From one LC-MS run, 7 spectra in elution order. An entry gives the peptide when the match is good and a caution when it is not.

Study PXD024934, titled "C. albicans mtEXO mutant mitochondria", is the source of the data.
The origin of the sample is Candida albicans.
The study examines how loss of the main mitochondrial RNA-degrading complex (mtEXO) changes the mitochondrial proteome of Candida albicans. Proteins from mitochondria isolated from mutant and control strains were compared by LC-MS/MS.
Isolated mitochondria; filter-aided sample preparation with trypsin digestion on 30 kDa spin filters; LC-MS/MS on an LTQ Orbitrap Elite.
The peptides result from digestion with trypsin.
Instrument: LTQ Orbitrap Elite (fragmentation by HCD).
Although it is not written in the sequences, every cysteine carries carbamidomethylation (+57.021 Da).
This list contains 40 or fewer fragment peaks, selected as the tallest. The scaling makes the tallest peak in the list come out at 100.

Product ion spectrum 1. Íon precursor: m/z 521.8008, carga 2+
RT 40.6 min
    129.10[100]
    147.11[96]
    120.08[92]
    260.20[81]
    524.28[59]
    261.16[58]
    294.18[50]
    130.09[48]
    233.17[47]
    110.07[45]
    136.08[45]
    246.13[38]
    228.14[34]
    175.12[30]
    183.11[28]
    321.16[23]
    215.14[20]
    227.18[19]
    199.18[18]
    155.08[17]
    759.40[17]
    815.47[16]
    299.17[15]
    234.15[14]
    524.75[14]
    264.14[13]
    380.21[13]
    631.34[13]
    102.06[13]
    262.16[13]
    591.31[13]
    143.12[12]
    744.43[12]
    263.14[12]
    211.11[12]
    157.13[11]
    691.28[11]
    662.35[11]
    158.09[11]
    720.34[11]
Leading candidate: LNALQEQVK
Reliability: 0.99
Formula: C45H79N13O15; Order not fixed by the main ion series: L1-N2, Q5-V8
Interpreted peaks:
* 129.10 = y1-H2O
* 147.11 = y1
* 130.09 = y1-NH3
* 228.14 = b2
* 815.47 = y7
* 299.17 = b3
* 631.34 = y5
* 102.06 = imm(E)
* 744.43 = y6
* 211.11 = b2-NH3

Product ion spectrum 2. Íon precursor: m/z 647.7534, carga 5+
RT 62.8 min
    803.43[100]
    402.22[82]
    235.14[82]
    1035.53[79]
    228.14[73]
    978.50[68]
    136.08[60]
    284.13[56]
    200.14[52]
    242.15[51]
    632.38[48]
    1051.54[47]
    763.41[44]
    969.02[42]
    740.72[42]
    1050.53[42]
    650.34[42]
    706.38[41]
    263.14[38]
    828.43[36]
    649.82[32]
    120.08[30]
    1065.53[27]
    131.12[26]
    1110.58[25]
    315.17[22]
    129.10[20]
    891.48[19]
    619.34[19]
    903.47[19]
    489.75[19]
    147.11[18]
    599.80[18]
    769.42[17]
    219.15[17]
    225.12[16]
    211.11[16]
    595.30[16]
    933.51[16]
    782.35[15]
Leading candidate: FVGGPHPAPKPHAAGPHPLAPEGLVPSGLNSTK
Reliability: 0.90
Formula: C148H228N42O40; Order not fixed by the main ion series: F1-H6, P7-H17, P18-L19, P21-G23, L24-V25, G28-L29, N30-T32
Interpreted peaks:
* 803.43 = y8
* 402.22 = y8^2+
* 284.13 = internal PEG
* 969.02 = b20^2+
* 740.72 = b23^3+
* 706.38 = y7
* 828.43 = b17^2+
* 120.08 = imm(F)
* 1110.58 = b23^2+
* 315.17 = internal LNS
* 129.10 = y1-H2O
* 619.34 = y6
* 147.11 = y1
* 219.15 = a2
* 225.12 = y4^2+
* 595.30 = b6
* 933.51 = b19^2+

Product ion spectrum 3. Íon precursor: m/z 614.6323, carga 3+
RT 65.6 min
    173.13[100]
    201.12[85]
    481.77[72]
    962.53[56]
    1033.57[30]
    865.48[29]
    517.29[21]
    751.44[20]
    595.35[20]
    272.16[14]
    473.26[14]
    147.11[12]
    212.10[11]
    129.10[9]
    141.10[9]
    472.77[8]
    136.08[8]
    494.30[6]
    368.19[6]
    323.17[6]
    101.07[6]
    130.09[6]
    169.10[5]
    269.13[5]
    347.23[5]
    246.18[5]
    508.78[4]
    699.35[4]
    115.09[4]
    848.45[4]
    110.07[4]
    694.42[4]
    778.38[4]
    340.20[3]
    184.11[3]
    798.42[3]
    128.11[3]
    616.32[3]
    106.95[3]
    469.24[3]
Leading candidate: DSNHDLM(ox)PGVTVGDIGAK
Reliability: 0.60
Interpreted peaks:
* 201.12 = y2-NH3
* 147.11 = y1
* 129.10 = y1-H2O
* 130.09 = y1-NH3
* 110.07 = imm(H)

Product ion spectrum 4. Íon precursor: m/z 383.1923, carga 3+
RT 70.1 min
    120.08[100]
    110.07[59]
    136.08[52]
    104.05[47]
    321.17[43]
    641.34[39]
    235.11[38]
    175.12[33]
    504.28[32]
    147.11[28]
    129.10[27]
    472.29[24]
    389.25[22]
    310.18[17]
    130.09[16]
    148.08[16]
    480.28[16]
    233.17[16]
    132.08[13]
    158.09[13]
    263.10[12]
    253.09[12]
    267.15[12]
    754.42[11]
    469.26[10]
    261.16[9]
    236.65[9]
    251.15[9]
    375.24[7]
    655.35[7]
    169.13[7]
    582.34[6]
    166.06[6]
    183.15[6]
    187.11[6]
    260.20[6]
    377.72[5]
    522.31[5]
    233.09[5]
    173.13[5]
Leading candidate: MDFIHDTIR
Reliability: 0.99
Formula: C50H78N14O15S; Order not fixed by the main ion series: M1-F3, T7-I8
Interpreted peaks:
* 120.08 = imm(F)
* 110.07 = imm(H)
* 104.05 = imm(M)
* 321.17 = y5^2+
* 641.34 = y5
* 235.11 = internal DF-CO
* 175.12 = y1
* 504.28 = y4
* 389.25 = y3
* 233.17 = internal FI-CO
* 158.09 = y1-NH3
* 263.10 = internal DF
* 253.09 = internal HD
* 754.42 = y6
* 261.16 = internal FI
* 251.15 = internal IH
* 377.72 = y6^2+

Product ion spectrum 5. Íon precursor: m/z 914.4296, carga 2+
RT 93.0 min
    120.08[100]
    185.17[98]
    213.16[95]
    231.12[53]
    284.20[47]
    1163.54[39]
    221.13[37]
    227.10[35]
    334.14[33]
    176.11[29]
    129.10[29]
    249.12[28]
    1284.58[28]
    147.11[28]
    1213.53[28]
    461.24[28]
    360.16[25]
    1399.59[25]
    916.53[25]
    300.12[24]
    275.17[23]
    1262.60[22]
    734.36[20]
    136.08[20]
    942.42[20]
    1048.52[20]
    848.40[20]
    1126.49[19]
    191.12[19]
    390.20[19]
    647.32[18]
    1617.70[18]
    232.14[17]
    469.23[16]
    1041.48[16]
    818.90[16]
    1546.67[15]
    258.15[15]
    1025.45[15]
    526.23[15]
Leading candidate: FTESTVDSLNSWADQK
Reliability: 0.99
Formula: C79H118N20O30; Order not fixed by the main ion series: F1-T2, E3-T5, S8-L9
Interpreted peaks:
* 120.08 = imm(F)
* 231.12 = b2-H2O
* 1163.54 = y10
* 221.13 = a2
* 129.10 = y1-H2O
* 249.12 = b2
* 147.11 = y1
* 461.24 = y4
* 360.16 = b3-H2O
* 275.17 = y2
* 1262.60 = y11
* 734.36 = y6
* 1048.52 = y9
* 848.40 = y7
* 390.20 = y3
* 647.32 = y5
* 258.15 = y2-NH3
Likely also present: IVAFDASTDDEENYLK (2+, m/z 915.43): b2 213.16, b3 284.20, y8 1025.45, y9 1126.49, y10 1213.53, y12 1399.59, y13 1546.67, y14 1617.70

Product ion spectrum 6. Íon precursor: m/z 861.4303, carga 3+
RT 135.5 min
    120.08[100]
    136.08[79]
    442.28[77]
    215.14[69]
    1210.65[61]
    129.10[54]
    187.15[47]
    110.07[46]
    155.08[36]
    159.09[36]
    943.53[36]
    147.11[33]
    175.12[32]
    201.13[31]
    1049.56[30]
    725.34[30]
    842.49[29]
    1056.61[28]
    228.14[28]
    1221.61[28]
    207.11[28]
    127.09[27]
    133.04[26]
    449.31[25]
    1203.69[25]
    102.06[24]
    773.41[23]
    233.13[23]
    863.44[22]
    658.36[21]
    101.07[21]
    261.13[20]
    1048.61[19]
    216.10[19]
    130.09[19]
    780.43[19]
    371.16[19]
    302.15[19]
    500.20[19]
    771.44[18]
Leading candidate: HNYPNVISSSLCPGYLYTDLIR
Reliability: 0.60
Interpreted peaks:
* 136.08 = imm(Y)
* 1210.65 = y10
* 110.07 = imm(H)
* 175.12 = y1
* 725.34 = b6
* 133.04 = imm(C(cam))
* 780.43 = y6
Likely also present: QSTAEFLTAITDPIGR (2+, m/z 860.45): b2 216.10, y4 442.28, y7 771.44, y9 943.53, y10 1056.61

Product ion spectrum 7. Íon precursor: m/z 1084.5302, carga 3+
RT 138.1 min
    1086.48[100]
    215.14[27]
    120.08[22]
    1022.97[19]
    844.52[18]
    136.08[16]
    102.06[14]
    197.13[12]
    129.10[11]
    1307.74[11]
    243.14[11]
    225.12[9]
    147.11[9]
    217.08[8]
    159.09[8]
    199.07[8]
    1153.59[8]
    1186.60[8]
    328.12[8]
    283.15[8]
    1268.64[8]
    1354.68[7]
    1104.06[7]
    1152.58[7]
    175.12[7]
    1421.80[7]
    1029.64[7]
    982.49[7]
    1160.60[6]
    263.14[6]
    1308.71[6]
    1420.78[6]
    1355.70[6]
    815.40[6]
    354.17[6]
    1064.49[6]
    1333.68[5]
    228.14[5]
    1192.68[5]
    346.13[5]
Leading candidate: EIESEETNLNEEDWLIDYGKPSVTSILK
Reliability: 0.90
Formula: C143H223N33O53; Order not fixed by the main ion series: E1-I2, E3-N8, N10-L15, G19-K20, P21-L27
Interpreted peaks:
* 215.14 = a2
* 844.52 = y8
* 136.08 = imm(Y)
* 102.06 = a1
* 129.10 = y1-H2O
* 1307.74 = y12
* 243.14 = b2
* 225.12 = b2-H2O
* 147.11 = y1
* 159.09 = imm(W)
* 328.12 = internal ESE-H2O
* 1104.06 = y19^2+
* 1029.64 = y10
* 1160.60 = y20^2+
* 1420.78 = y13
* 354.17 = b3-H2O
* 1192.68 = y11
* 346.13 = internal ESE